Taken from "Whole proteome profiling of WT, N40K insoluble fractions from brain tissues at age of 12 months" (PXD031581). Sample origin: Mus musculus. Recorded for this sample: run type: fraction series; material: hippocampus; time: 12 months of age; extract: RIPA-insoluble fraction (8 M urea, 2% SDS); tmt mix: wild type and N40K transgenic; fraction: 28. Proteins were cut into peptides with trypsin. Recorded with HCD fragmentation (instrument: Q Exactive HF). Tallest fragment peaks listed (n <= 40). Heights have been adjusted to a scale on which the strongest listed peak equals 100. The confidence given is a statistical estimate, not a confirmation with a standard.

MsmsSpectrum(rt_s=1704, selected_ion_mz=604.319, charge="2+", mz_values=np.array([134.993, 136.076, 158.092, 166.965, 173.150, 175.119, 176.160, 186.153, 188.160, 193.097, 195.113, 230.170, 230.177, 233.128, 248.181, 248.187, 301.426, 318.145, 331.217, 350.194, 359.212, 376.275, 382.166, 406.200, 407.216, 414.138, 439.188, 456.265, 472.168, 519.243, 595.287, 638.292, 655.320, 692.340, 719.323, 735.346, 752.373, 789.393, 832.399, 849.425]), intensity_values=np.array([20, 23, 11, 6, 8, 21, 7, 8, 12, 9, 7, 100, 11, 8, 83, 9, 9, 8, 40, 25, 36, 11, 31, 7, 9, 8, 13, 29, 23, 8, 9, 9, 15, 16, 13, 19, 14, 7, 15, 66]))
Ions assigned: intact tag = 230.17 | y7 = 849.43 | a1 = 331.22 | b1 = 359.21 | b2 = 456.27 | Y immonium = 136.08 | y1 = 175.12 | y6-NH3 = 735.35 | y7-NH3 = 832.40 | y5 = 655.32 | y6 = 752.37 | y1-NH3 = 158.09 | y5-NH3 = 638.29 | internal PYG = 318.15
Peptide matches:
- (+229.16)-EPPPYGYR (99%)
PTMs: a TMT 6/10/11-plex tag on the N-terminus | Share of listed intensity explained: 52% | Bonds covered: 4 of 7 | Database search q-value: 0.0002 | From protein: SNW domain-containing protein 1 (Snw1, Q9CSN1) | Location: 40-47 | Taxon: Mus musculus | Residues whose order the peaks leave open: P4-Y7